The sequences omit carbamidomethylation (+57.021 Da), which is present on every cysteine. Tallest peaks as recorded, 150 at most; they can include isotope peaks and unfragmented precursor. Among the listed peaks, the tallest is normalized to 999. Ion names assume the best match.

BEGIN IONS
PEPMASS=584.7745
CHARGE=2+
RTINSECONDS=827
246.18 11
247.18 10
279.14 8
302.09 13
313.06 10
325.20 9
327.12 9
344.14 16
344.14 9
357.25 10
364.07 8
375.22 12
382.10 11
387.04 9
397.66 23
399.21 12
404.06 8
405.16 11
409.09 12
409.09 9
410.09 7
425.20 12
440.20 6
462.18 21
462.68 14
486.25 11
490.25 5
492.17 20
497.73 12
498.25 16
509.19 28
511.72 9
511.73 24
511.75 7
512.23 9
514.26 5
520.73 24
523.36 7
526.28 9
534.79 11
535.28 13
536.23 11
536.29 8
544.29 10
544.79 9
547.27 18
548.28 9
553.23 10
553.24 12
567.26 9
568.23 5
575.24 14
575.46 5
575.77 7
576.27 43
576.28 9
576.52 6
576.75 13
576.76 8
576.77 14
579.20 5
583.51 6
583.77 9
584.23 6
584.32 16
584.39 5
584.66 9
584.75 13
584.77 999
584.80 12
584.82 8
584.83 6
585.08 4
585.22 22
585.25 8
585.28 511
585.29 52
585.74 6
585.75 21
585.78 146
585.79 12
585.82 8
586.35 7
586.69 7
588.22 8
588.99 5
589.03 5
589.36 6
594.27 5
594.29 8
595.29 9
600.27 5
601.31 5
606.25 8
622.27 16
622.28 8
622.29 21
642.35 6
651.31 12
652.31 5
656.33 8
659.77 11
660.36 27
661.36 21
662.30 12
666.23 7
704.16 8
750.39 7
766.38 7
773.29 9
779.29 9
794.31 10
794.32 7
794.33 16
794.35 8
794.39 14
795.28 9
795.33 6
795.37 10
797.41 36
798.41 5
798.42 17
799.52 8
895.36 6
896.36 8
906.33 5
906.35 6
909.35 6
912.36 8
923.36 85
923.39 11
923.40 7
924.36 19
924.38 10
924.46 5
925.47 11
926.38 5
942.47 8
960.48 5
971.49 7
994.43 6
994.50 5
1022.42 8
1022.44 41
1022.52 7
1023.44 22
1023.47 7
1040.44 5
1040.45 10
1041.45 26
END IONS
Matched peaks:
246.18 → y2
375.22 → y3
490.25 → y4
547.27 → y5
660.36 → y6
797.41 → y7
399.21 → y7^2
1040.45 → y8
520.73 → y8^2
509.19 → b3
622.28 → b4
794.32 → b6
397.66 → b6^2
923.36 → b7
462.18 → b7^2
1022.44 → b8
511.72 → b8^2
642.35 → y6-H2O
492.17 → b3-NH3
906.35 → b7-NH3
344.14 → a2
575.77 → precursor-H2O^2
576.27 → precursor-NH3^2
584.77 → precursor^2
344.14 → int. DEV
462.68 → b7^2 isotope
798.42 → y7 isotope
924.36 → b7 isotope
1023.44 → b8 isotope
Putative IDs:
* KY(+79.97)HIGDEVK - confident, 99%
Chemical formula: C49H78N13O18P; Error: +1.6 ppm; Backbone bonds with an ion: 8 of 8; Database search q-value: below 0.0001; Neutral mass: 1167.534 Da; Residues whose order the peaks leave open: none

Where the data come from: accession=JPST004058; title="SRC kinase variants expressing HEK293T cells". Source organism: Homo sapiens. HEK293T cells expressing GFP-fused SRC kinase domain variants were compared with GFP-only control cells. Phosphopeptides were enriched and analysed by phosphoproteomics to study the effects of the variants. Experimental condition: strain: HEK293T; material: cell lysate; extract: TiO2 phosphopeptide enrichment. Proteolytic enzyme: trypsin.